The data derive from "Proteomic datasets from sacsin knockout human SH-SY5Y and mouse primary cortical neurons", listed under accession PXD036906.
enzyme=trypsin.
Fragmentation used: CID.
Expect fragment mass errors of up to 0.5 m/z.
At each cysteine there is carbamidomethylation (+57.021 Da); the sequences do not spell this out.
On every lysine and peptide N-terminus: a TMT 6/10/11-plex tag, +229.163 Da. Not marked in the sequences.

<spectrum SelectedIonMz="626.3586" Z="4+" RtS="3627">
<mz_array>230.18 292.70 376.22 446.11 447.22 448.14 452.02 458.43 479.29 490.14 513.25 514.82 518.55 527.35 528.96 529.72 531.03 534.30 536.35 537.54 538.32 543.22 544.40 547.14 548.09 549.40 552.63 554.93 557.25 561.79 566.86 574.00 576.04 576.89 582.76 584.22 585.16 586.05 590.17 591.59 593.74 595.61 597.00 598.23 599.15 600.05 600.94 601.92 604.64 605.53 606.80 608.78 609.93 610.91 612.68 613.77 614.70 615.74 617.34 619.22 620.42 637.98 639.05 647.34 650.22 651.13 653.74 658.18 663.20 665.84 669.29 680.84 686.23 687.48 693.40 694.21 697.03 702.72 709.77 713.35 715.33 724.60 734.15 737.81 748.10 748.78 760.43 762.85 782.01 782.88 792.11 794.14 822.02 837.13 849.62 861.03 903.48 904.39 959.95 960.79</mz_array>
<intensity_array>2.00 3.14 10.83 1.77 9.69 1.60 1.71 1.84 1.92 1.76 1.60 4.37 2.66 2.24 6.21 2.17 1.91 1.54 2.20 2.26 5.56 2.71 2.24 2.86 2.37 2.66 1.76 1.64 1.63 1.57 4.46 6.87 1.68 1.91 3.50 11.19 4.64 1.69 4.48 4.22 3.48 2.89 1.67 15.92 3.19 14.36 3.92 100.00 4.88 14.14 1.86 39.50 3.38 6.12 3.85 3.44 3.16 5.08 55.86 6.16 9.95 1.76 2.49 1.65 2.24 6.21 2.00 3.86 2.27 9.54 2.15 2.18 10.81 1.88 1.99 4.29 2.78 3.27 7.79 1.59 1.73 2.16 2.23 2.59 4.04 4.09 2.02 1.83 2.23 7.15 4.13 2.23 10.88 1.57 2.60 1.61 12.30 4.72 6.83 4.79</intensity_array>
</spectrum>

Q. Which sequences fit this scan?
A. KISQLGYSCFYIHAK
Confidence in the match: 0.98

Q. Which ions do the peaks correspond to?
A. 601.92 [y13^3]; 903.48 [b11^2]; 584.22 [y3 or y7^2]; 822.02 [b10^2]; 376.22 [y1]; 686.23 [b13^3]; 447.22 [y2]; 448.14 [y2 isotope]

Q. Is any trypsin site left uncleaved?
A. Yes: after K1 (1 in all).

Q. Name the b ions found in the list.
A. b10, b11 and b13.

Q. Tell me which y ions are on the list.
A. y1, y2 and y13.